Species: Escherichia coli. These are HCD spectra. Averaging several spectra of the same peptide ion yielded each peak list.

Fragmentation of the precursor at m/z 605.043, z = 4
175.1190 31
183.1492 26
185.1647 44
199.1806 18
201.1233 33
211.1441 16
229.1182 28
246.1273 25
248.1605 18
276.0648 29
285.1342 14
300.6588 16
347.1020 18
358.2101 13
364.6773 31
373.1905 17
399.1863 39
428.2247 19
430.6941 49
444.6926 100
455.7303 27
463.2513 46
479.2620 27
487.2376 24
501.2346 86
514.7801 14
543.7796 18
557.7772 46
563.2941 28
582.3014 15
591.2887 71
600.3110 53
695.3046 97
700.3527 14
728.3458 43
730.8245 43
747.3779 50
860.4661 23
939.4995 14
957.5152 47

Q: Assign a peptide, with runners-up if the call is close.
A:
#1 RDGVYHC[+57.0215]LIC[+57.0215]DAPLFHSQTK [99%]

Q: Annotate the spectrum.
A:
| m/z | ion |
|---|---|
| 444.6926 | b7^2+ |
| 695.3046 | b11^2+ |
| 501.2346 | b8^2+ |
| 591.2887 | b5 |
| 600.3110 | y5 |
| 747.3779 | y6 |
| 957.5152 | y8 |
| 463.2513 | y4 |
| 557.7772 | b9^2+ |
| 728.3458 | b6 |
| 730.8245 | b12^2+ |
| 364.6773 | b6^2+ |
| 276.0648 | int C[+57.0215]D |
| 563.2941 | a5 |
| 479.2620 | y8^2+ |
| 183.1492 | int PL-CO |
| 860.4661 | y7 |
| 428.2247 | b4 |
| 248.1605 | y2 |
| 347.1020 | int C[+57.0215]DA |
| 300.6588 | y5^2+ |
| 211.1441 | int PL |
| 582.3014 | y5-H2O |
| 285.1342 | int FH |
| 700.3527 | a6 |
| 514.7801 | y9^2+ |
| 939.4995 | y8-H2O |
| 358.2101 | y3-H2O |

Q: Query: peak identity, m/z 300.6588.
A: The peak at m/z 300.6588 is assigned to y5^2+, which represents the last 5 residues (HSQTK), charge 2+.

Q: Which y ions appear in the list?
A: y2, y4, y5, y6, y7, y8 and y9.